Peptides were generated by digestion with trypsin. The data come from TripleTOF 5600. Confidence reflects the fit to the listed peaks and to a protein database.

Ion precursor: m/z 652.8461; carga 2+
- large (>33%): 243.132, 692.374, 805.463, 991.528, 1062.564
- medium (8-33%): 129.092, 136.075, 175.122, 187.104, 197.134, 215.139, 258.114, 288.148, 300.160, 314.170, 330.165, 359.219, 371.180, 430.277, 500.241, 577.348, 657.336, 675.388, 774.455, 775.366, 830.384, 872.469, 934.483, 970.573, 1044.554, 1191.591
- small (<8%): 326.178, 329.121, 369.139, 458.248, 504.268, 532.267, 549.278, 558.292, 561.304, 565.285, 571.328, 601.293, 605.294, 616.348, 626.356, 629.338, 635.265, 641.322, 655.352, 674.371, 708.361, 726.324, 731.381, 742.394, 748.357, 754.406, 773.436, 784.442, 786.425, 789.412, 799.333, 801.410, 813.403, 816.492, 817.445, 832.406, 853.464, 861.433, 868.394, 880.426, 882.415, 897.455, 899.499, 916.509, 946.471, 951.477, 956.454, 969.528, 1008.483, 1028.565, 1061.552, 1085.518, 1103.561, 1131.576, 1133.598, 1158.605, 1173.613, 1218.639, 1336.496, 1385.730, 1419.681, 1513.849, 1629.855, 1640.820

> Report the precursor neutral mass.
Taking the proton mass 1.00728 off the m/z and then multiplying by 2 gives 1303.678 Da.

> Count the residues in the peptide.
The peptide is 12 residues long.

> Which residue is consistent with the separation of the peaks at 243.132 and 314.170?
The gap equals 71.038 and corresponds to alanine (A), which has a residue mass of 71.037.

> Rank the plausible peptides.
LEAGEIDFAALR, 99%

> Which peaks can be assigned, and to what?
175.122 -> y1, 215.139 -> a2, 243.132 -> b2, 314.170 -> b3, 430.277 -> y4, 500.241 -> b5, 577.348 -> y5, 674.371 -> y6-H2O, 692.374 -> y6, 805.463 -> y7, 934.483 -> y8, 946.471 -> b9, 991.528 -> y9, 1044.554 -> y10-H2O, 1062.564 -> y10, 1173.613 -> y11-H2O, 1191.591 -> y11

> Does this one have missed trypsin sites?
No site was missed.

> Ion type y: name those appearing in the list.
y1, y4, y5, y6, y7, y8, y9, y10 and y11.

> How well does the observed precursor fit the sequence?
Against the calculated m/z of 652.8459, the error is +0.3 ppm.

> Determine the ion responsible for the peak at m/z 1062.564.
At m/z 1062.564: y10, corresponding to the last 10 residues (AGEIDFAALR), charge 1+.